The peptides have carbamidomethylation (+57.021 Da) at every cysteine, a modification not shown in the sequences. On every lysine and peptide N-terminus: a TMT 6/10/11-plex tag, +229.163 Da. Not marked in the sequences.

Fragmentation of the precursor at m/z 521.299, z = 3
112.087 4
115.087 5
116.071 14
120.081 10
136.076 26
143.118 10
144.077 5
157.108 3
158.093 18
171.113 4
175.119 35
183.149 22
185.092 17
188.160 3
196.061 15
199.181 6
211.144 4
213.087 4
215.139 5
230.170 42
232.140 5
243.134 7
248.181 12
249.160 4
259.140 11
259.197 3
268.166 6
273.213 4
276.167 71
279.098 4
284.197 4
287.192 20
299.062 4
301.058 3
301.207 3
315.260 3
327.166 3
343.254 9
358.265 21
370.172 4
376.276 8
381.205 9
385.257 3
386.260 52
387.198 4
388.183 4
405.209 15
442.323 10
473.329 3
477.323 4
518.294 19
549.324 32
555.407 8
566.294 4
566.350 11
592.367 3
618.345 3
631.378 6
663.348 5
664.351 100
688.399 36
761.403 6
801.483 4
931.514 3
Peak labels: [(112.087, "Imm-R-NH3"), (136.076, "Imm-Y"), (143.118, "LG-CO internal"), (157.108, "y1-H2O"), (158.093, "y1-NH3"), (171.113, "LG internal"), (175.119, "y1"), (183.149, "PL-CO internal"), (185.092, "DP-CO internal"), (211.144, "PL internal"), (213.087, "DP internal"), (215.139, "IE-CO internal"), (230.170, "cleaved tag"), (243.134, "IE internal"), (259.140, "y2-NH3"), (259.197, "a1"), (268.166, "PLG internal"), (276.167, "y2"), (279.098, "YD internal"), (284.197, "LGL internal"), (287.192, "b1"), (358.265, "a2"), (386.260, "b2"), (387.198, "y3-H2O"), (388.183, "y3-NH3"), (405.209, "y3"), (518.294, "y4"), (549.324, "b3"), (631.378, "y5"), (664.351, "b4"), (688.399, "y6"), (761.403, "b5"), (801.483, "y7"), (931.514, "b7")]
Rank 1: GVYDPLGLIETR
Confidence in the match: 0.99
Alternative assignments: none close
PTMs: only the fixed ones
Elemental formula: C68[13C]4H117N16[15N]O21
Share of listed intensity explained: 77%
Bonds covered: 11 of 11
Observed mass: 1560.875 Da

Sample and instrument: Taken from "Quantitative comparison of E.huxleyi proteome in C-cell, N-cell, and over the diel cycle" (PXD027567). Species sampled: Emiliania huxleyi. Digested with trypsin. MS/MS on Q Exactive HF, fragmentation by HCD.